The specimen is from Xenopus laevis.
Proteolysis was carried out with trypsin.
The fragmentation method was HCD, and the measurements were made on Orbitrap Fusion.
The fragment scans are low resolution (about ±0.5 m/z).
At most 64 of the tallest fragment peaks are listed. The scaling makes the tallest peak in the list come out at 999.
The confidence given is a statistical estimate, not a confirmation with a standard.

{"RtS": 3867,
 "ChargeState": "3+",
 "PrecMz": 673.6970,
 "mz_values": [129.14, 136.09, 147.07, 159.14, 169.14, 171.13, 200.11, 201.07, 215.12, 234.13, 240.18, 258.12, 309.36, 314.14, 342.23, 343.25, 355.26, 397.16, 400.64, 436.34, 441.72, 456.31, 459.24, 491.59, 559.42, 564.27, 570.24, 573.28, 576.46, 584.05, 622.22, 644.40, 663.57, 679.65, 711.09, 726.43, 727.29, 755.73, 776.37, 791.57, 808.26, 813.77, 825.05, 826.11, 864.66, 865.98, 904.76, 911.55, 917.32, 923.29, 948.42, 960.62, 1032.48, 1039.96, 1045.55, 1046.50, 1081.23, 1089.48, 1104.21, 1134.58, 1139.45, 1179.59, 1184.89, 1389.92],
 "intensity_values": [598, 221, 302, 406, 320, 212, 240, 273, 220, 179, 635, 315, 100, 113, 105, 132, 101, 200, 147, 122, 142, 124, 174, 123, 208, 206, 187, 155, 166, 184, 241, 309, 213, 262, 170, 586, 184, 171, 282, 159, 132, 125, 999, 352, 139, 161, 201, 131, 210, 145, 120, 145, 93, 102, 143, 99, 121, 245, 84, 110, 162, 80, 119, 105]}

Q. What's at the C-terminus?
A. Residue: lysine (K).

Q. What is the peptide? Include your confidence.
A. VSALPVVDDSGRVVDIYSK
Confidence: confident, 99%
Runners-up: none

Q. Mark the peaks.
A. 129.14 -> y1-H2O, 136.09 -> Y immonium, 147.07 -> y1, 159.14 -> a2, 169.14 -> b2-H2O, 234.13 -> y2, 240.18 -> b3-H2O, 258.12 -> b3, 343.25 -> a4, 397.16 -> y3, 755.73 -> b15^2, 776.37 -> y14^2, 825.05 -> y15^2, 917.32 -> y17^2, 960.62 -> y18^2